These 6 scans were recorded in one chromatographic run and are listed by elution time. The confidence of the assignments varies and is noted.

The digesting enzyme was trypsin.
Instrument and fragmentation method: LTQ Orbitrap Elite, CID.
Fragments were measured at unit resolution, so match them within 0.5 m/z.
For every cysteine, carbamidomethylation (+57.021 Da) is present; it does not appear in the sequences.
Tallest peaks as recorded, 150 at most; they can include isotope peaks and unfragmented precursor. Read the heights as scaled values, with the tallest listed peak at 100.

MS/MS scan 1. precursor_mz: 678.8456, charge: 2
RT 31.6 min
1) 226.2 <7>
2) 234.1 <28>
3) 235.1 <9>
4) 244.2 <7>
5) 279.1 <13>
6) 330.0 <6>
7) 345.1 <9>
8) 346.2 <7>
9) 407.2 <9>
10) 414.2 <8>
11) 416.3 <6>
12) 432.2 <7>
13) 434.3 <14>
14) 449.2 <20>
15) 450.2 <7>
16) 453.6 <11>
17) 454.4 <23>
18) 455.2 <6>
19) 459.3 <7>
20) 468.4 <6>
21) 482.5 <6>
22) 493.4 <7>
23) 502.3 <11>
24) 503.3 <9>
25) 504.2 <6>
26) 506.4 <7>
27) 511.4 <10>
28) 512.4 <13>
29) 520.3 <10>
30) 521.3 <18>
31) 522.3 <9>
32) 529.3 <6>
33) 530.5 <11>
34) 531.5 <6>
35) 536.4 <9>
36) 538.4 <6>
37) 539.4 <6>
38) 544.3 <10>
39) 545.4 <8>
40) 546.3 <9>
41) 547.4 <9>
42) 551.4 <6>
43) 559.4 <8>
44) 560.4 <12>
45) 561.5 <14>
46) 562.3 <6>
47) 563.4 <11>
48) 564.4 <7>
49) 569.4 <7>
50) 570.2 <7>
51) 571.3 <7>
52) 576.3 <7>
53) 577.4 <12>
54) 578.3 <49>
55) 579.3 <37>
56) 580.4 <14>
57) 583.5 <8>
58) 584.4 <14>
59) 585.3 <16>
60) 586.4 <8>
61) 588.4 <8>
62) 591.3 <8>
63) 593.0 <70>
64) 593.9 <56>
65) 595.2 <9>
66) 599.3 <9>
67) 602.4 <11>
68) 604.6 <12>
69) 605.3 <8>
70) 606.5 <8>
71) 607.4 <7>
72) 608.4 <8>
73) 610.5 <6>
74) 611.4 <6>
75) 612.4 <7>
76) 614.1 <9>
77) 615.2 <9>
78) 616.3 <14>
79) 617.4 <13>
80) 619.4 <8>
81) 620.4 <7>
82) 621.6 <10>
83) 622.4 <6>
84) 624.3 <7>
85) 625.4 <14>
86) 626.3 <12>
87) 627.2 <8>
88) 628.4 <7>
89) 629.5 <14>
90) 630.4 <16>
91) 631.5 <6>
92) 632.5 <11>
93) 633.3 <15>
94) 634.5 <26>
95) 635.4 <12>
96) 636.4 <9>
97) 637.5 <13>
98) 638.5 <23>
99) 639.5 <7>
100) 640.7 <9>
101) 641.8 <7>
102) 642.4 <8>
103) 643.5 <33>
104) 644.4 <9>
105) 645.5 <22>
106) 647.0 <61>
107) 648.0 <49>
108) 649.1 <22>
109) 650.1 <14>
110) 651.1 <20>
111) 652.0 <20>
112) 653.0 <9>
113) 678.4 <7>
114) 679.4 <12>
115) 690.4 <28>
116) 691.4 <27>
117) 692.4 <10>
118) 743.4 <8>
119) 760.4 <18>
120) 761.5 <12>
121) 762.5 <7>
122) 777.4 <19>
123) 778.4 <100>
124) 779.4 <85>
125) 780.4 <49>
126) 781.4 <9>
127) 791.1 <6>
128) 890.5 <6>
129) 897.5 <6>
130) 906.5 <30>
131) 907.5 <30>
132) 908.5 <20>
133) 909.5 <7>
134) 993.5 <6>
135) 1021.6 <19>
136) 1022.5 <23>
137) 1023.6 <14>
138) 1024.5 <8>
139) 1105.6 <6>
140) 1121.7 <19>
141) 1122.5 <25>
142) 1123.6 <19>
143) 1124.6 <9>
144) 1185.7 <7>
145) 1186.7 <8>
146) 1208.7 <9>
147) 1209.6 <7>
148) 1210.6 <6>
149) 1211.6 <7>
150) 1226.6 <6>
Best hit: GLYDKLSGSAESK selected as M+2, 0.90
Fragment annotation:
y(2): 234.1
y(3)-H2O: 345.1
y(4)-H2O: 416.3
y(4): 434.3
b(4): 449.2
b(4) M+1: 450.2
y(10)++: 511.4
y(5): 521.3
b(5): 577.4
y(6): 578.3
y(11)++: 593.0
b(6): 690.4
b(7): 777.4
y(8): 778.4
y(9): 906.5
y(10): 1021.6

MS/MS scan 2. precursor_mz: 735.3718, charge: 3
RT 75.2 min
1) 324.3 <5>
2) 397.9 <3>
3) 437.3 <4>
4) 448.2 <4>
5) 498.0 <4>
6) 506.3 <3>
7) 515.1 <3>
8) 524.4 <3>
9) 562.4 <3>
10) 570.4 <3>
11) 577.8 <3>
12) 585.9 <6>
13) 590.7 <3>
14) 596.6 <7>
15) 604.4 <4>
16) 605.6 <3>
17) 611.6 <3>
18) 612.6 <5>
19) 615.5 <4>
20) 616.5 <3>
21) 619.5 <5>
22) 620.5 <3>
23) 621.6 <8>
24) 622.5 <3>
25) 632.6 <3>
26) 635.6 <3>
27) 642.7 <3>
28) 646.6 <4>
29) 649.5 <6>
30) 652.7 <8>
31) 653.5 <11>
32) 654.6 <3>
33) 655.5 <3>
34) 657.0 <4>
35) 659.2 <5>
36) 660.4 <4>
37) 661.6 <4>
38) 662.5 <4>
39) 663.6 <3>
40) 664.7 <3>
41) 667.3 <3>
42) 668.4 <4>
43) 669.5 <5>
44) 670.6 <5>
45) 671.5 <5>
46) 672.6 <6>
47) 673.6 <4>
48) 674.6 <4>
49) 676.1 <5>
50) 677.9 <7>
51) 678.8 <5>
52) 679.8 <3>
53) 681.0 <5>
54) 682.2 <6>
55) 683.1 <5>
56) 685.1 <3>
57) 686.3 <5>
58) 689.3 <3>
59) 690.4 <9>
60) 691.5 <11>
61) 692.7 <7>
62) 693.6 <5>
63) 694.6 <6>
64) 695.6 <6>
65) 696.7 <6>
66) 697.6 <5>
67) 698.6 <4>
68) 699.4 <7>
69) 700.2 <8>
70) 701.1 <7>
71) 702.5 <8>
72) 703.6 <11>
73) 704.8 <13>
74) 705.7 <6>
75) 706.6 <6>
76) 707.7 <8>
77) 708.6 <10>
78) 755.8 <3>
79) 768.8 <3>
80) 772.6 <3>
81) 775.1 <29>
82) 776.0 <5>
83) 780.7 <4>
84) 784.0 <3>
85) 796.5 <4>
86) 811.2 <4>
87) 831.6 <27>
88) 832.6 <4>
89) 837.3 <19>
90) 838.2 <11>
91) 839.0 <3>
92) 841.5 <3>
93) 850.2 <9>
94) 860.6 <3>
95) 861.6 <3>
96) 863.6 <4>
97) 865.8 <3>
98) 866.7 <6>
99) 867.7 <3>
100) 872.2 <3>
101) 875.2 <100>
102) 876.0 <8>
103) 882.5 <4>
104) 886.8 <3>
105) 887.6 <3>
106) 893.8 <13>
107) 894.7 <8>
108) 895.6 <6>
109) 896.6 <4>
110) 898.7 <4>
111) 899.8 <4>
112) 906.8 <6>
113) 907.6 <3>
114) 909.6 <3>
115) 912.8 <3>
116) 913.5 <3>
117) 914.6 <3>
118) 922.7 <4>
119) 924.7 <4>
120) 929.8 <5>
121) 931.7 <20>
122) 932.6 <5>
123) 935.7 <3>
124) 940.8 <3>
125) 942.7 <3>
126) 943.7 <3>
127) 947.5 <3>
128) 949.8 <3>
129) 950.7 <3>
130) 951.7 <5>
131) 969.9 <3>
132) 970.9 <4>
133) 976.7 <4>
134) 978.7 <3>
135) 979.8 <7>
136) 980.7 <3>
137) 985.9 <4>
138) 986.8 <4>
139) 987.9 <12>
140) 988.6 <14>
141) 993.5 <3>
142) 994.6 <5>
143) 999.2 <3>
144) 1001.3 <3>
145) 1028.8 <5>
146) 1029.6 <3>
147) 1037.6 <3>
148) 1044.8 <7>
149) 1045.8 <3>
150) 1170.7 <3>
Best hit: EVLLSIEEVYNQHPEFEK selected as M+1, 0.98
Fragment annotation:
y(12)++: 775.1
y(13)++: 831.6
y(14)++: 875.2
y(15)++: 931.7
y(16)++: 987.9

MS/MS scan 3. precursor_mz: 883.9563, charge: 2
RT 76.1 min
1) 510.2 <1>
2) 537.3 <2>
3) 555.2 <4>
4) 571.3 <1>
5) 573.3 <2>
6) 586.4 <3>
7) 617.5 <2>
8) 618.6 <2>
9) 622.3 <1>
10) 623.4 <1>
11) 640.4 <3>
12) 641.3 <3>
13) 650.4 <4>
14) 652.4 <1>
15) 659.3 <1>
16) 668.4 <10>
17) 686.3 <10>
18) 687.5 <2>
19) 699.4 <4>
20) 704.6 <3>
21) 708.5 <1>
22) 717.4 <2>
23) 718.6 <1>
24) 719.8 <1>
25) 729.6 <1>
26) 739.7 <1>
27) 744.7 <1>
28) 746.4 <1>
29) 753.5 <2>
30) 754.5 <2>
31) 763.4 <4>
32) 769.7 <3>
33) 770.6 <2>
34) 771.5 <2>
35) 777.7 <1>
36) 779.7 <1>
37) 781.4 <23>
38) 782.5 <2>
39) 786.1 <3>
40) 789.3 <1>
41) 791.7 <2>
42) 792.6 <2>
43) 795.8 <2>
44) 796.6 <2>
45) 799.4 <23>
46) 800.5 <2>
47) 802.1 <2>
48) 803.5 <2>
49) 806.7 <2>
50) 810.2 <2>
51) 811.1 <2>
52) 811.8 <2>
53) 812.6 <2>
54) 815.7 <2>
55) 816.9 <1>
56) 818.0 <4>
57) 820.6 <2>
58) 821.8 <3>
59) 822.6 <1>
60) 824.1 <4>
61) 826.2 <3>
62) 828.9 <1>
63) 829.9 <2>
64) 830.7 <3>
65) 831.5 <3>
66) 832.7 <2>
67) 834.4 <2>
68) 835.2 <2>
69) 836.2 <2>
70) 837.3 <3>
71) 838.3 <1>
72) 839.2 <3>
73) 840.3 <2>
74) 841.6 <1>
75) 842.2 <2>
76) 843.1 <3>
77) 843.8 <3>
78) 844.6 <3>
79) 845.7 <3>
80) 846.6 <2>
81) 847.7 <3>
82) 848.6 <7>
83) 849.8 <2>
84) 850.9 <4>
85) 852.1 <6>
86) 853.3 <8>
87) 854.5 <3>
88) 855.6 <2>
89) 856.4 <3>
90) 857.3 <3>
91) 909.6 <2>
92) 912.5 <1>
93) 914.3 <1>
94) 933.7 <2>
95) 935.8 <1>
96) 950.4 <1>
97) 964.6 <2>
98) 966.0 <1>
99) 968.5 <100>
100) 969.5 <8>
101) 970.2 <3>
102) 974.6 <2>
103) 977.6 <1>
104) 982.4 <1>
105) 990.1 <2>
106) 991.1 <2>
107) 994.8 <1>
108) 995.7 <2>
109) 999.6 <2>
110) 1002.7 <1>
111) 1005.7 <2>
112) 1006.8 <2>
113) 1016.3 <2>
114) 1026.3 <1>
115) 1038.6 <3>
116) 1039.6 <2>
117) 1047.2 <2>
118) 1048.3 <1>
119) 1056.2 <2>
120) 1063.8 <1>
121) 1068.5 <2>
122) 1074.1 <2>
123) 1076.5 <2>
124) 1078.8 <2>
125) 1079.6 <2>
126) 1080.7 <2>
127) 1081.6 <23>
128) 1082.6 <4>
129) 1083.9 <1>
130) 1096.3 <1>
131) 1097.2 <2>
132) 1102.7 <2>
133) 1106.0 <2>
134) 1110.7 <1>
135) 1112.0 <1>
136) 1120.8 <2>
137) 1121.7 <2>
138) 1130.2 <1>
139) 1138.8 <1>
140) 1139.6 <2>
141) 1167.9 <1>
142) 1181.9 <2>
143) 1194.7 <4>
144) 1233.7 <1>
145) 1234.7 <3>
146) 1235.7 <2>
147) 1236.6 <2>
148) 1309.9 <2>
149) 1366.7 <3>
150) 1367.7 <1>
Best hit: GTLEGDIIPGDITFYR, 0.90
Fragment annotation:
b(6)-H2O: 555.2
y(4): 586.4
b(7)-H2O: 668.4
b(7): 686.3
b(7) M+1: 687.5
y(5): 699.4
a(8): 771.5
b(8)-H2O: 781.4
b(8)-H2O M+1: 782.5
b(8): 799.4
b(8) M+1: 800.5
y(8): 968.5
y(8) M+1: 969.5
y(9): 1081.6
y(9) M+1: 1082.6
y(10): 1194.7
y(12): 1366.7
y(12) M+1: 1367.7

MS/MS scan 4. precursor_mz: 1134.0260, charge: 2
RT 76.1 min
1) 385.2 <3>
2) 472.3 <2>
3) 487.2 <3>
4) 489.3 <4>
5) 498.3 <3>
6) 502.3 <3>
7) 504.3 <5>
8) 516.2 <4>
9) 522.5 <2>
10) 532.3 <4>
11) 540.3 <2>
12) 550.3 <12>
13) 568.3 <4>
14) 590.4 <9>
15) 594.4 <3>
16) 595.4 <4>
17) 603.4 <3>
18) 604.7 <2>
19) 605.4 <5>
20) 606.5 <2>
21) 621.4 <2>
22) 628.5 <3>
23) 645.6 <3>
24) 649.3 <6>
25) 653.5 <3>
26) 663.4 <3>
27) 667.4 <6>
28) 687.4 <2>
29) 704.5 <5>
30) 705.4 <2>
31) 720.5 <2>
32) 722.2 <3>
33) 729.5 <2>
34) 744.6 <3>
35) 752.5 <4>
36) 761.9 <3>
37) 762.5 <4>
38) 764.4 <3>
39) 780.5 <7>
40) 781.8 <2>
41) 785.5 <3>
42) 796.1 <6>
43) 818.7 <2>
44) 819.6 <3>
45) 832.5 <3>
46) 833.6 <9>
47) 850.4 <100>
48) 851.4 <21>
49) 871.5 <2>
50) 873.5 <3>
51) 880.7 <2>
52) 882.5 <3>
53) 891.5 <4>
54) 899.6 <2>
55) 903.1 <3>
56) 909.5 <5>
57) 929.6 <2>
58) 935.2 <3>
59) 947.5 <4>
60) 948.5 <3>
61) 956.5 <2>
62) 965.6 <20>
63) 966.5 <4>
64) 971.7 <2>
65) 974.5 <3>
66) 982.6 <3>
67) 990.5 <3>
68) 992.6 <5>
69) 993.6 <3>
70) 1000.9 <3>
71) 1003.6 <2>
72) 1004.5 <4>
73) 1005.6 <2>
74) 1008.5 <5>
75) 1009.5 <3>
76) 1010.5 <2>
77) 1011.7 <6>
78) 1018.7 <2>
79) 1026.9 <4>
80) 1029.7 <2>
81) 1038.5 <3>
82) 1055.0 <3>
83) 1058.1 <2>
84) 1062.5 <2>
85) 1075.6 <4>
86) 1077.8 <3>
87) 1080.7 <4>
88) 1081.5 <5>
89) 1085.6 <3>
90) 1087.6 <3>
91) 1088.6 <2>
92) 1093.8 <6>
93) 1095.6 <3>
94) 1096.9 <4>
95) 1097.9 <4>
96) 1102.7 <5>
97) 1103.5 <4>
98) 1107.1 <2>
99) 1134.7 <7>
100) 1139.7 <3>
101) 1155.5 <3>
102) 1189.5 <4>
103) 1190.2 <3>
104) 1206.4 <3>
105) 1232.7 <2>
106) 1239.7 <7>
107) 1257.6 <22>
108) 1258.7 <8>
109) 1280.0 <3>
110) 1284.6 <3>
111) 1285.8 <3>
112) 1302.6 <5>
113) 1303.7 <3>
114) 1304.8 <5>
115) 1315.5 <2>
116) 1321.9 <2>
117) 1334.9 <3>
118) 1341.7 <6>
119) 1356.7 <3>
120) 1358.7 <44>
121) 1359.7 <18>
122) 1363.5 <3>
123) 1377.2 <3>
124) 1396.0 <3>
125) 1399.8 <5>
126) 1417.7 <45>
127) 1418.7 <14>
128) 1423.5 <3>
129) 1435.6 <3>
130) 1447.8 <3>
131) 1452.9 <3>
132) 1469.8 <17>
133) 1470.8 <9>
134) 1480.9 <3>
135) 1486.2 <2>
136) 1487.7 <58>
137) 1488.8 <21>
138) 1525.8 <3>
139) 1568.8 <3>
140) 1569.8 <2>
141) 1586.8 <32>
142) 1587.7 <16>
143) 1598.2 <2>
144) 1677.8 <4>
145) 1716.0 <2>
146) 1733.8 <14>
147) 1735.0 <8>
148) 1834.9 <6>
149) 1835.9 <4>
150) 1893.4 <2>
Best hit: IN[Deamidated]GFTFVETEYDPYTNEVK, 0.95
Fragment annotation:
y(4)-NH3: 472.3
y(4): 489.3
y(5): 590.4
b(6)-H2O: 663.4
a(7): 752.5
b(7)-H2O: 762.5
b(7): 780.5
y(7)-H2O: 832.5
y(7)-NH3: 833.6
y(7): 850.4
y(7) M+1: 851.4
b(8)-H2O: 891.5
b(8): 909.5
y(8)-H2O: 947.5
y(8): 965.6
y(8) M+1: 966.5
b(9)-H2O: 992.6
y(10): 1257.6
y(10) M+1: 1258.7
b(11): 1302.6
b(11) M+1: 1303.7
y(11)-NH3: 1341.7
y(11): 1358.7
y(11) M+1: 1359.7
b(12): 1417.7
b(12) M+1: 1418.7
y(12)-H2O: 1469.8
y(12)-H2O M+1: 1470.8
y(12): 1487.7
y(12) M+1: 1488.8
y(13)-H2O: 1568.8
y(13): 1586.8
y(13) M+1: 1587.7
b(14): 1677.8
y(14): 1733.8
y(14) M+1: 1735.0
y(15): 1834.9
y(15) M+1: 1835.9

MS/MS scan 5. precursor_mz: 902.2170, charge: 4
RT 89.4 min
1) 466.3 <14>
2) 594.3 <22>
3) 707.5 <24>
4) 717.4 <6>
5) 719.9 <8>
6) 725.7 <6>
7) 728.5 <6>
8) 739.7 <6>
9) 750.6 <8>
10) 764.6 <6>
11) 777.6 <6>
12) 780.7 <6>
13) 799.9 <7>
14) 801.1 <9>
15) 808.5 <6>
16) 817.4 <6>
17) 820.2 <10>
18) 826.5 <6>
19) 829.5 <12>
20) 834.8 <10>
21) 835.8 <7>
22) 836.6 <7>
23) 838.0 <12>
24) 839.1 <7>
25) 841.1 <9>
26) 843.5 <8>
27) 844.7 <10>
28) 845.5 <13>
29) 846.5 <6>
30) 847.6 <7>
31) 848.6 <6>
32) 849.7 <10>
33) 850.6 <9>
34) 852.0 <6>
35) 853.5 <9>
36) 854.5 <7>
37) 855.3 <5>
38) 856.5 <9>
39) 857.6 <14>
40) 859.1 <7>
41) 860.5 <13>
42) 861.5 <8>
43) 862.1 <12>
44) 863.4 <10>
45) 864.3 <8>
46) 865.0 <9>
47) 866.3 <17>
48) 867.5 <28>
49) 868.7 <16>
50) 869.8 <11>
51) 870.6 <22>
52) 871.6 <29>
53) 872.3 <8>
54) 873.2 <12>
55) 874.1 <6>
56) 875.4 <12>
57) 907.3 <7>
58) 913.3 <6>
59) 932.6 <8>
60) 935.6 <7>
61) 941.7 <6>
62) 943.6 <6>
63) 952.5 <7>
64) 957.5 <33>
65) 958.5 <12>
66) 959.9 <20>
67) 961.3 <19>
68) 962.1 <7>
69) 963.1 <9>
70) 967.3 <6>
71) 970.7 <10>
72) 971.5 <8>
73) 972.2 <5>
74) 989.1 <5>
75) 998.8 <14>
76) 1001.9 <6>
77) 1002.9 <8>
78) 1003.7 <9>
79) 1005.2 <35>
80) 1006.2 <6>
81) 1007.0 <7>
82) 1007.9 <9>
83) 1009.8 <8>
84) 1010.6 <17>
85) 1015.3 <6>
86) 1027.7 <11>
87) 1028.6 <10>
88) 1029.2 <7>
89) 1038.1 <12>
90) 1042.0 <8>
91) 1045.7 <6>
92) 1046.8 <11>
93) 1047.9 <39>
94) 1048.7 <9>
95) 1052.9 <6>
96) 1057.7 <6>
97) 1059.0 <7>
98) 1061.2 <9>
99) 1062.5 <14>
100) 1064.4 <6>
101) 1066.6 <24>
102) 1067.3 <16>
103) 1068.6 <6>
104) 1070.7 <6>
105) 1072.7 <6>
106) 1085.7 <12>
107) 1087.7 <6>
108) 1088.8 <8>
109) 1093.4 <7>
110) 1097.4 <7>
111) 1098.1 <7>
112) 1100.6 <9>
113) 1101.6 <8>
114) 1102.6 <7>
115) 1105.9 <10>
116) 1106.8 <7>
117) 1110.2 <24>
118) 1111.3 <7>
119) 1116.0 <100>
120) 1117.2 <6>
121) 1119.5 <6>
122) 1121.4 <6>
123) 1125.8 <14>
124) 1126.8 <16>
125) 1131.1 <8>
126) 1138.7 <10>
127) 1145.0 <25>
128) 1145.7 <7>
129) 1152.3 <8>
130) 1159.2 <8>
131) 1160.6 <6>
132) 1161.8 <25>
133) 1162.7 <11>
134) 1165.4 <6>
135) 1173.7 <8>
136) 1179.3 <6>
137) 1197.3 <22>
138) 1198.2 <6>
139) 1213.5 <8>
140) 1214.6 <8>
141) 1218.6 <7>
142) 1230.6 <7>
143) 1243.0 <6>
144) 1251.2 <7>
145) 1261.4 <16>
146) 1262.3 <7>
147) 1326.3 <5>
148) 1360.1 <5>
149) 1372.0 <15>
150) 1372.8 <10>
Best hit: TLAIPVNKPGRFESFFLSSTEAQQSYLQGFSR, 0.99
Fragment annotation:
y(4): 466.3
y(5): 594.3
y(6): 707.5
b(15)++: 829.5
y(7)-NH3: 853.5
y(7): 870.6
y(8): 957.5
y(8) M+1: 958.5
b(19)++: 1046.8
b(28)+++: 1047.9
y(9): 1085.7
b(30)+++: 1116.0
b(21)++: 1161.8
b(22)++: 1197.3
y(10): 1213.5
y(10) M+1: 1214.6
b(23)++: 1261.4

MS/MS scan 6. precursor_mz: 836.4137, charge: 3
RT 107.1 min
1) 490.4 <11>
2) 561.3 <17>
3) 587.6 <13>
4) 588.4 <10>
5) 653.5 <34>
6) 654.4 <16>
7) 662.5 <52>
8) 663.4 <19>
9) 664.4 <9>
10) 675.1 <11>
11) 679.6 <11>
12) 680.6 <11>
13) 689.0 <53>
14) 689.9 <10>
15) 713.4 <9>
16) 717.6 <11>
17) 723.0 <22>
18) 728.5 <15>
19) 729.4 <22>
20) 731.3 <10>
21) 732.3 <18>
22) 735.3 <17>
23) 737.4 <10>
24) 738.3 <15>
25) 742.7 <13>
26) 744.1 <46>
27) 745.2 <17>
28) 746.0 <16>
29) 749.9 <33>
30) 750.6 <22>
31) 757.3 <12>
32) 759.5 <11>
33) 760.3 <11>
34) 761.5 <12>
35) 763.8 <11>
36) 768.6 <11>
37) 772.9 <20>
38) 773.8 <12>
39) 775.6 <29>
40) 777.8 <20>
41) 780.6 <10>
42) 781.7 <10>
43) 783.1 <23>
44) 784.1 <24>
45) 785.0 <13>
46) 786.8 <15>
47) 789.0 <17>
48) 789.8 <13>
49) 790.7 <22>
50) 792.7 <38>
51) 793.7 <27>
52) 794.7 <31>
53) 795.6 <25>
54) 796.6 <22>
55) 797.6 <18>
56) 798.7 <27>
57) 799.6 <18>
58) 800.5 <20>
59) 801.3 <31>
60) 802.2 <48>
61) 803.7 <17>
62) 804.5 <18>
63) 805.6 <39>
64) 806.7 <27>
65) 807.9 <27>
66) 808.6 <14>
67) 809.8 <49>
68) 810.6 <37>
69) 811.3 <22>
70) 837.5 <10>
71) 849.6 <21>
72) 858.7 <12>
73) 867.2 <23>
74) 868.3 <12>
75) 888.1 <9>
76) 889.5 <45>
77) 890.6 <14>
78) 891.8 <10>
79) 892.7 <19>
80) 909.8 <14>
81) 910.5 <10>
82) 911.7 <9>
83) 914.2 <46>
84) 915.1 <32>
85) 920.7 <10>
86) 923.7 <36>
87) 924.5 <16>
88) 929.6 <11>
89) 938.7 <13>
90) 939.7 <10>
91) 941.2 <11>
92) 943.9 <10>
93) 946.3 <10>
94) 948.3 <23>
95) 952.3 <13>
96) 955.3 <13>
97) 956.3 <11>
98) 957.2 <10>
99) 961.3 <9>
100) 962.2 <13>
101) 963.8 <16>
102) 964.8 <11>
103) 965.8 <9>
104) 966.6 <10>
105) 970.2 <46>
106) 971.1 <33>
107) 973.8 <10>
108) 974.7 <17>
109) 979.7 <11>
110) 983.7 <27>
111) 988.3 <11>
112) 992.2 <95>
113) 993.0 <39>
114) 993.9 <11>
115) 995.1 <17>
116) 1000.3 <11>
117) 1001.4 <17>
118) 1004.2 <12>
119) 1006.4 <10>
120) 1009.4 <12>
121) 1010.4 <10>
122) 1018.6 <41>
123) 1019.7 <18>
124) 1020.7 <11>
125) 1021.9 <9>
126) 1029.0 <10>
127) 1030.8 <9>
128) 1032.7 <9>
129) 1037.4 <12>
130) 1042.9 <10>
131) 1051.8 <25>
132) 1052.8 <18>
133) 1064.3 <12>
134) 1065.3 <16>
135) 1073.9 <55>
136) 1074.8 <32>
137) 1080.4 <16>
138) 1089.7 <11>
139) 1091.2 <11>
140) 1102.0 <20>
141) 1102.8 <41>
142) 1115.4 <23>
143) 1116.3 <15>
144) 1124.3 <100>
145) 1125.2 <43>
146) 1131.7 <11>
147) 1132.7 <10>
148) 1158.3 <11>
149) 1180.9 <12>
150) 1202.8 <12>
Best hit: no reliable match